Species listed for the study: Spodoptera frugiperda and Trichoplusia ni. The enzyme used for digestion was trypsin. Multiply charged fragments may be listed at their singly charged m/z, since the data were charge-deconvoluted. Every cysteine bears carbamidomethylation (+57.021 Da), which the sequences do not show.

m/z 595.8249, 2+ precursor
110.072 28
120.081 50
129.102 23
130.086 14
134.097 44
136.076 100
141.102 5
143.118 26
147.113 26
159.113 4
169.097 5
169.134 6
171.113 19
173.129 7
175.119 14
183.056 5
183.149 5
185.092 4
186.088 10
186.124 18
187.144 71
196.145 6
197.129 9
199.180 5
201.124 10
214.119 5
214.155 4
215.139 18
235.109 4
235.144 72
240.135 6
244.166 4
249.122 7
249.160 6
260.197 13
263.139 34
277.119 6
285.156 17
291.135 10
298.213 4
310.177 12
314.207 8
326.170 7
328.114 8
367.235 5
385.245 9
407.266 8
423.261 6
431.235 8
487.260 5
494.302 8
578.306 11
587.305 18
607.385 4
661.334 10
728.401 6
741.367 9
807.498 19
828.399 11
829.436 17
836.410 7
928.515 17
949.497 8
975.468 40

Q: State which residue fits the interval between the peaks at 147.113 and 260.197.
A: The peaks are 113.084 apart, matching leucine or isoleucine (L/I) with residue mass 113.084.

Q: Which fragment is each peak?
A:
| m/z | ion |
|---|---|
| 147.113 | y1 |
| 260.197 | y2 |
| 407.266 | y3 |
| 728.401 | y6 |
| 928.515 | y8 |
| 263.139 | b2 |
| 129.102 | y1-H2O |
| 130.086 | y1-NH3 |
| 235.144 | a2 |
| 120.081 | Imm-F |
| 136.076 | Imm-Y |

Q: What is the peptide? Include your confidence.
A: YVVTSSFFLK - 99%